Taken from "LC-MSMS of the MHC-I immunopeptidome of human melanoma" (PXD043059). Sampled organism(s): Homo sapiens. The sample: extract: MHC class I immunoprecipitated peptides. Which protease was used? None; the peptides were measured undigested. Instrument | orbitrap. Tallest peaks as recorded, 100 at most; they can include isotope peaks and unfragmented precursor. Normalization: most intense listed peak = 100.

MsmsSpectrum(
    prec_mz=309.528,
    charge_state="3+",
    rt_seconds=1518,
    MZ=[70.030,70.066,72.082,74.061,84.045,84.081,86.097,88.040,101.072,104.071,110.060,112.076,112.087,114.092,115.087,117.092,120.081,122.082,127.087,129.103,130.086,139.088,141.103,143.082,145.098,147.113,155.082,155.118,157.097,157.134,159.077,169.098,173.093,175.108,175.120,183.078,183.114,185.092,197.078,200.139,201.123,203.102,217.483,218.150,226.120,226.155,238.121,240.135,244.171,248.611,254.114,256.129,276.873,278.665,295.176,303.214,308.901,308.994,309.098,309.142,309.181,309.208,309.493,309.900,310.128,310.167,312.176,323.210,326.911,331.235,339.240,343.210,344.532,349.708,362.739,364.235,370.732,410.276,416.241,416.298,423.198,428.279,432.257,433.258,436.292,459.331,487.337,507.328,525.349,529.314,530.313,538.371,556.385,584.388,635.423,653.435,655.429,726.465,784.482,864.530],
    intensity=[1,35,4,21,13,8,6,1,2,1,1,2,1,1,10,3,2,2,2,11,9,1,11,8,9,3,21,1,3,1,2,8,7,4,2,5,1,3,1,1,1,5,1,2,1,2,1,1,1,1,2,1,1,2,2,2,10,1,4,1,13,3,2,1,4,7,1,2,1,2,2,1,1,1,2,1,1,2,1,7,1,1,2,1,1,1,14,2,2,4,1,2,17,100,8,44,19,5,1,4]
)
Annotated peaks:
y1	147.113
y1++	74.061
y2	218.150
y3	331.235
y4	459.331
y5	556.385
y6	653.435
y7++	362.739
b2	203.102
y1-H2O	129.103
y1-NH3	130.086
y2-H2O	200.139
y2-NH3	201.123
b2-H2O	185.092
b3-H2O	256.129
a2	175.108
internal PPK	323.210
internal PKI	339.240
internal PKIA	410.276
internal PPKI	436.292
internal PPKIA	507.328
Imm-P	70.066
Imm-K-NH3	84.081
Imm-L/I	86.097
Peptide call: TTAPPKIAK (99%)
Mods: none
Chemical formula: C42H75N11O12
Calculated monoisotopic mass: 925.5597 Da
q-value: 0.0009
Protein: Discoidin, CUB and LCCL domain-containing protein 2 (DCBLD2, Q96PD2)
Observed mass: 925.562 Da